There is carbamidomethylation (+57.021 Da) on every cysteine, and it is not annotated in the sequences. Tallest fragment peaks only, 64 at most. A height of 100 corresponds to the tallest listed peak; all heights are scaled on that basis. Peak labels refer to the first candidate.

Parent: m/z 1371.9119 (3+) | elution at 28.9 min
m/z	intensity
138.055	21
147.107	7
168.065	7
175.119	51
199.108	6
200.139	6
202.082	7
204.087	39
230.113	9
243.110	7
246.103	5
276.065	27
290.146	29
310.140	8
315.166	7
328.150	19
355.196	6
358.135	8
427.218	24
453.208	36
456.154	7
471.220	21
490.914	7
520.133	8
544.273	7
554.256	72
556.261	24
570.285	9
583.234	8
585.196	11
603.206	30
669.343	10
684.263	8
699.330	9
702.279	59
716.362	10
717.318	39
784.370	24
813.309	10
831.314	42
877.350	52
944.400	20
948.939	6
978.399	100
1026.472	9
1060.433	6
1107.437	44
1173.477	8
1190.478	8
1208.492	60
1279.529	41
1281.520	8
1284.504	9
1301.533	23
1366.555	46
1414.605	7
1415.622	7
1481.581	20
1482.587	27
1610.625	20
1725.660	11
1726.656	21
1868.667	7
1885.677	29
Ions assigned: [(978.399, "y7"), (554.256, "y4"), (1208.492, "y9"), (702.279, "b6"), (877.350, "y6"), (175.119, "y1"), (1366.555, "y11"), (1107.437, "y8"), (831.314, "b7"), (1279.529, "y10"), (717.318, "y5"), (453.208, "y3"), (603.206, "b5"), (290.146, "y2"), (1885.677, "y15"), (1482.587, "y12 M+1"), (276.065, "b2"), (556.261, "int PTEVE"), (427.218, "int PTEV"), (1301.533, "b11"), (471.220, "int LDNQ"), (1726.656, "y14 M+1"), (944.400, "b8"), (1610.625, "y13"), (1481.581, "y12"), (328.150, "int PTE"), (1725.660, "y14"), (585.196, "b5-H2O"), (813.309, "b7-H2O"), (669.343, "int PTEVEL"), (1284.504, "b11-NH3"), (230.113, "int TQ"), (358.135, "int DNQ"), (684.263, "b6-H2O"), (310.140, "int PTE-H2O"), (1190.478, "y9-H2O"), (520.133, "int CDED"), (1173.477, "b10"), (1868.667, "y15-NH3"), (1414.605, "b12"), (456.154, "b4-H2O"), (243.110, "int NQ"), (202.082, "int SN"), (315.166, "int SNI"), (199.108, "int PT")]
Peptide: CDPTEVELDNQIVTATQSNICDEDSATETCYTYDR (prob. 99%)
PTMs: only the fixed ones
Calculated monoisotopic mass: 4112.7045 Da
Precursor mass error: +2.3 ppm
Cleavages seen: 23 of 34
From protein: Immunoglobulin J chain (JCHAIN, P01591)
Taxon: Homo sapiens
Precursor neutral mass: 4112.714 Da
Order not shown by the fragments: C1-D2, P3-E5, D9-N10, V13-I20

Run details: The sample originates from Homo sapiens. Sample details: material: sputum. Proteins were subjected to digestion with trypsin. Instrument: Q Exactive HF.